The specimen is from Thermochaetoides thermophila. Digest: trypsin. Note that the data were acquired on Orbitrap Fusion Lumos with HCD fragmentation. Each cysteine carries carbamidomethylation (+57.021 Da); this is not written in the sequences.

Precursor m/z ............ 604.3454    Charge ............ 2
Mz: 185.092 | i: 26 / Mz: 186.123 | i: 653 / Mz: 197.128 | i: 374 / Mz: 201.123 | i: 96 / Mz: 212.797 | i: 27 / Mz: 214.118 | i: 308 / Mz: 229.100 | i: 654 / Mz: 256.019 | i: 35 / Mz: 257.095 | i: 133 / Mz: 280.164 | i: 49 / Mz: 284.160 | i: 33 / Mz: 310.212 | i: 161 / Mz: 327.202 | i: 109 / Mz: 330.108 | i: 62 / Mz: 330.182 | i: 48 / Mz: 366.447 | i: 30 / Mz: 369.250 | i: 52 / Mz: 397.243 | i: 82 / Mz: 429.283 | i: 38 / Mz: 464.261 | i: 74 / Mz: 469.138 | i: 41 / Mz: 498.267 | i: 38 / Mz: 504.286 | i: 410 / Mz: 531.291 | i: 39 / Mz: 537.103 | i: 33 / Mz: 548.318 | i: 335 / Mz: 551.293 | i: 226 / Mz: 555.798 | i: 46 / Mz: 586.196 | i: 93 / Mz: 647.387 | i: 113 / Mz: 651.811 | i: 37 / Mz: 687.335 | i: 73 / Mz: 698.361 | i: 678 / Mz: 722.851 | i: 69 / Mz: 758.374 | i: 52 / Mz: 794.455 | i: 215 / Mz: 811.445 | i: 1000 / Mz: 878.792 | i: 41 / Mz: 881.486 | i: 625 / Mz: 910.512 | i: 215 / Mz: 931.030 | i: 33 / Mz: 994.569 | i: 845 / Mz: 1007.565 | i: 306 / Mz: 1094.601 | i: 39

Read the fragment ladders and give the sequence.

The precursor sits at m/z 604.3454 with charge 2+, so the neutral mass is 1206.676 Da.

The y series goes from the C-terminus, and its starting value is water plus a proton (19.018):
y ion 464.261: +445.243 = a gap that this step does not resolve
y ion 551.293: +87.032 = S
y ion 698.361: +147.068 = F
y ion 811.445: +113.084 = L/I
y ion 910.512: +99.067 = V
y ion 1007.565: +97.053 = P
y ion 1094.601: +87.036 = S
How far from the last y ion to MH+? 113.08 = L/I

In the b series, reading runs from the N-terminus and begins at a proton (1.007):
b2 201.123: +200.116 = a gap that may be L/I + S, or T + V (this step gives no order)
b4 397.243: +196.120 = a gap that may be P + V (this step gives no order)

Result: LSPVLFS{445.243}, incomplete where a mass is shown. Mass does not tell L from I, so L stands for either.

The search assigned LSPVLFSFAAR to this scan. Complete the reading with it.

The gap of 445.243 is FAAR, calculated 445.244.
Whole peptide: calculated 1206.676 Da, measured 1206.676.

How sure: 0.99
Fragment assignments: 464.261 -> y4+ | 551.293 -> y5+ | 698.361 -> y6+ | 811.445 -> y7+ | 910.512 -> y8+ | 1007.565 -> y9+ | 504.286 -> y9++ | 1094.601 -> y10+ | 201.123 -> b2+ | 397.243 -> b4+ | 280.164 -> b3-H2O+ | 369.250 -> a4+ | 284.160 -> int SPV | 310.212 -> int PVL